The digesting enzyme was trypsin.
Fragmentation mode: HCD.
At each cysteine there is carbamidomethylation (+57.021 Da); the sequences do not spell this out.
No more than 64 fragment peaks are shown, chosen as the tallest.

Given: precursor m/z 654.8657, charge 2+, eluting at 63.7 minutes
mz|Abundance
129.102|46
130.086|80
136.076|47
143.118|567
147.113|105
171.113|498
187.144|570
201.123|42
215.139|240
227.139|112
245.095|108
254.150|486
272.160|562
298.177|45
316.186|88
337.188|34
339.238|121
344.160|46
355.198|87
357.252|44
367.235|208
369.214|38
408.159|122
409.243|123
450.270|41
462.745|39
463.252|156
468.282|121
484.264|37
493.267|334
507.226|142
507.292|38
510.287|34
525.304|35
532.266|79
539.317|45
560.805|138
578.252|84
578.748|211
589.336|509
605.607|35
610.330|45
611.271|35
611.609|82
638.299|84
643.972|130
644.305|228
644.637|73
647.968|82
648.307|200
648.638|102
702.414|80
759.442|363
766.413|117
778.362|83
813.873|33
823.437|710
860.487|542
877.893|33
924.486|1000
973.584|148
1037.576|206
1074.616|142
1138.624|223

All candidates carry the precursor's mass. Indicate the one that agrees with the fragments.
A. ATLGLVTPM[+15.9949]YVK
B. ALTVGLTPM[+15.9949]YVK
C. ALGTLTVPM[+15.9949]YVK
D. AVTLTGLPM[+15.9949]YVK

The answer is D. Per candidate, the matched b and y ions number 2 for A, 4 for B, 2 for C and 10 for D.

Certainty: high
Interpreted peaks:
924.486	y8
823.437	y7
187.144	int. TL-CO
143.118	a2
272.160	b3
860.487	y8-CH4SO
589.336	y5-CH4SO
171.113	b2
254.150	b3-H2O
759.442	y7-CH4SO
215.139	int. TL
1138.624	y10
367.235	b4-H2O
1037.576	y9
507.226	int. PM[+15.9949]YV
1074.616	y10-CH4SO
560.805	y10-H2O++
409.243	y3
408.159	int. PM[+15.9949]Y
468.282	b5-H2O
766.413	y6
245.095	int. PM[+15.9949]
147.113	y1
316.186	int. TLT
130.086	y1-NH3
702.414	y6-CH4SO
136.076	imm Y
129.102	y1-H2O
298.177	int. TLT-H2O
201.123	int. VT
462.745	y8++
369.214	int. TGLP
525.304	b6-H2O
510.287	y9-H2O++